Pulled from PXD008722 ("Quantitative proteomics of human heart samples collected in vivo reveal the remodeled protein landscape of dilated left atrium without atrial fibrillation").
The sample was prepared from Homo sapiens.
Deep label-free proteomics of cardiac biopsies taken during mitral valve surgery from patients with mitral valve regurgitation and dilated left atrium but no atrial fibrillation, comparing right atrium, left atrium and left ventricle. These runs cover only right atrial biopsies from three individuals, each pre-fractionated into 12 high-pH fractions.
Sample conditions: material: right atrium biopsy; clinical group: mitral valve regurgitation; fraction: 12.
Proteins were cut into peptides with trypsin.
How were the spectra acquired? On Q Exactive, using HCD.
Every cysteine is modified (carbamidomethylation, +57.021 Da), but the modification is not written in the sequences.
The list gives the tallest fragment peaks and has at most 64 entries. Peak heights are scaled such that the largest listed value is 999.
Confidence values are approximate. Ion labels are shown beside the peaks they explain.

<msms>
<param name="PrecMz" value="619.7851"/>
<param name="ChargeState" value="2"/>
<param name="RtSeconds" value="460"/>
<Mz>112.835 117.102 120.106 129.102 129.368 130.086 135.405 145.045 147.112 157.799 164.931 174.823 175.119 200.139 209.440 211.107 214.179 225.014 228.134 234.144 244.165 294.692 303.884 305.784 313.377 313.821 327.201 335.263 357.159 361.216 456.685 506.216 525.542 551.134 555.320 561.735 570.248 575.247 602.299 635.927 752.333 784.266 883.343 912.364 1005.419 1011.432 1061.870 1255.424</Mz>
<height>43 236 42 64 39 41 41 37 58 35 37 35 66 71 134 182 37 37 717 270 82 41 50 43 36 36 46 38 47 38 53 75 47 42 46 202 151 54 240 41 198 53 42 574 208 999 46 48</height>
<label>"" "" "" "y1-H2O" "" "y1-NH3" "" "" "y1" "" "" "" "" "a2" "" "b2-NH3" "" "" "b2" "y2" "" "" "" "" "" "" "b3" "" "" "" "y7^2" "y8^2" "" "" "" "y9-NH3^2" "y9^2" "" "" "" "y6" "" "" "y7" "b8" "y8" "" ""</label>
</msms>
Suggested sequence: VQVCSCRN(deam)SK
Conf.: high
Could also be: none
Modifications: deamidation on N8 | Molecular formula: C47H83N17O18S2 | Calculated mass: 1237.5543 Da | Precursor mass error: +1.1 ppm | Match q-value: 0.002 | Organism: Homo sapiens | Residues whose order the peaks leave open: S5-N8